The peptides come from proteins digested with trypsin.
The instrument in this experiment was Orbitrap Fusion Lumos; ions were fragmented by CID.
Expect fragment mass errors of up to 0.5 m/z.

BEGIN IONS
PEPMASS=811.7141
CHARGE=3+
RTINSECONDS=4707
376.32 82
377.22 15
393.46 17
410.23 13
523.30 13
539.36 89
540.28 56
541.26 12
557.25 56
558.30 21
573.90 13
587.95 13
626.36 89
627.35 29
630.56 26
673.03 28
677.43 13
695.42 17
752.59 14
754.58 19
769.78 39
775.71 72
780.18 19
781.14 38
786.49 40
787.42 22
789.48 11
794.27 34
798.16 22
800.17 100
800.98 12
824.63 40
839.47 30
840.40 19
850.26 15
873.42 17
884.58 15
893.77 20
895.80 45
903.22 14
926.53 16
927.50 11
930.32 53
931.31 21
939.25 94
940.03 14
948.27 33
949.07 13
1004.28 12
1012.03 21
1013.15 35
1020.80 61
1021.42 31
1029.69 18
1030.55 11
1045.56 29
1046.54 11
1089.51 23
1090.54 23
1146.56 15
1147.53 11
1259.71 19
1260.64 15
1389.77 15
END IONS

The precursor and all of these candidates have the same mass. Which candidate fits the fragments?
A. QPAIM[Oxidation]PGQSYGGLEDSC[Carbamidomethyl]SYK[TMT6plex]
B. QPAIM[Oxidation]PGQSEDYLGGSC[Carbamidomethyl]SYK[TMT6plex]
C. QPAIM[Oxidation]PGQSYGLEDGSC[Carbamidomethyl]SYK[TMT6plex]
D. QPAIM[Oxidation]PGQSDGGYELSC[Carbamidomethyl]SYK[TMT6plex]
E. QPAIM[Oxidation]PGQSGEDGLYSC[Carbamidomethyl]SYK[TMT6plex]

C: QPAIM[Oxidation]PGQSYGLEDGSC[Carbamidomethyl]SYK[TMT6plex].

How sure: firm
Peak annotations: 376.32 y1, 377.22 y1 iso1, 410.23 b4, 523.30 y7++, 539.36 y2, 557.25 b5, 558.30 b5 iso1, 573.90 b11++, 587.95 y8++, 626.36 y3, 627.35 y3 iso1, 630.56 b12++, 673.03 y10++, 752.59 b14++, 754.58 y11++, 781.14 b15++, 786.49 y4, 787.42 y4 iso1, 798.16 y12++, 824.63 b16++, 839.47 b8, 840.40 b8 iso1, 873.42 y5, 926.53 b9, 927.50 b9 iso1, 939.25 y15++, 948.27 b18++, 1029.69 b19++, 1045.56 y7, 1046.54 y7 iso1, 1089.51 b10, 1146.56 b11, 1147.53 b11 iso1, 1259.71 b12, 1260.64 b12 iso1